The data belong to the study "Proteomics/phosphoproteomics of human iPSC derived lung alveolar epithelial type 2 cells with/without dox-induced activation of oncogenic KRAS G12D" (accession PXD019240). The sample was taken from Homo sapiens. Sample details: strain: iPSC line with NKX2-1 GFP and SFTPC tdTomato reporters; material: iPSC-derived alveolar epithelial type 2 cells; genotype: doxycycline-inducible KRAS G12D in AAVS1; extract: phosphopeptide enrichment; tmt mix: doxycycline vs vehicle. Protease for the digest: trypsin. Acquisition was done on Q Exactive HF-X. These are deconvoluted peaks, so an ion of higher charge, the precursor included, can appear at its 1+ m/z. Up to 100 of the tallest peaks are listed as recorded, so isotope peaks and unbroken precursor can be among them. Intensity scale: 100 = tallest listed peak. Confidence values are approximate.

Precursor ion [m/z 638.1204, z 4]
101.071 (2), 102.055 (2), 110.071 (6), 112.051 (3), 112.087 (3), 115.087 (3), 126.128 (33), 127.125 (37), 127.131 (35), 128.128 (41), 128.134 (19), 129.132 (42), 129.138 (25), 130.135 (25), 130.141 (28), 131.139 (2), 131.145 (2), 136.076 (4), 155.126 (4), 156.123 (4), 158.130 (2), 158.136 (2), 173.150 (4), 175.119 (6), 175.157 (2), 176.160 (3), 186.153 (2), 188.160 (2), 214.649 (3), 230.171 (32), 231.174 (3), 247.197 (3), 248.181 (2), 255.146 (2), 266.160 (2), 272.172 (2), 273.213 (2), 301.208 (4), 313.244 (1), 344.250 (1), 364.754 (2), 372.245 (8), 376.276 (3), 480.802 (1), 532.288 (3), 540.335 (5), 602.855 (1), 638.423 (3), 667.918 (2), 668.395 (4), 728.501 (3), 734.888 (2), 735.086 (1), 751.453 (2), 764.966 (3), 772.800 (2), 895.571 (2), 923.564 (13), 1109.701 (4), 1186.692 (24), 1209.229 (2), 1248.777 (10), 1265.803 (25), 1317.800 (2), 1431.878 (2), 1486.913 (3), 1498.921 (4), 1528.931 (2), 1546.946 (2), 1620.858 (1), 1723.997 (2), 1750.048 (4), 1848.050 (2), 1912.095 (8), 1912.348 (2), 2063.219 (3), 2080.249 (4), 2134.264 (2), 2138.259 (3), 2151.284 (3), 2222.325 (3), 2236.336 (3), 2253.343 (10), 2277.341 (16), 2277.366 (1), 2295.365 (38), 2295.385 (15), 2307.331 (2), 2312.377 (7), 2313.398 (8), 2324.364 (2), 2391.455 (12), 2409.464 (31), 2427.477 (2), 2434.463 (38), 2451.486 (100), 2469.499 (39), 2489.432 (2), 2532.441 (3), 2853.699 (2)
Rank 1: [+229.1629]-AAPAQVRPPS[+79.9663]PGNIRPVK[+229.1629]R
Confidence: 0.99
Modified residues: a TMT 6/10/11-plex tag on the N-terminus, phosphorylation on S10 and a TMT 6/10/11-plex tag on K18
Calculated mass: 2548.4521 Da
Mass error: +0.2 ppm
Share of listed intensity explained: 50%
Bond coverage: 8 of 18
Protein: Ensconsin (MAP7, Q14244)
Location: 356-374
Protein's organism: Homo sapiens
Neutral mass: 2548.452 Da
Order not fixed by the main ion series: P3-A4, V6-R7, P8-S10, P11-R15, P16-K18
Labelled peaks:
- 101.07: imm. Q
- 112.09: imm. R-NH3
- 126.13: reporter ion
- 127.13: reporter ion
- 127.13: reporter ion
- 128.13: reporter ion
- 128.13: reporter ion
- 129.13: reporter ion
- 129.14: reporter ion
- 130.14: reporter ion
- 130.14: reporter ion
- 131.14: reporter ion
- 131.15: reporter ion
- 175.12: y1
- 230.17: tag ion
- 231.17: tag ion M+1
- 273.21: a1
- 301.21: b1
- 344.25: a2
- 364.75: y4 2+
- 372.25: b2
- 540.34: b4
- 667.92: y10-H3PO4 2+
- 668.40: b5
- 728.50: y4
- 764.97: y12-H3PO4 2+
- 895.57: a7
- 923.56: b7
- 1186.69: b10-H3PO4
- 1248.78: y9-NH3
- 1265.80: y9
- 1431.88: y11-H3PO4
- 1528.93: y12-H3PO4
- 1724.00: b15-H3PO4
- 2080.25: y17-H3PO4
- 2151.28: y18-H3PO4
- 2277.37: b18-H3PO4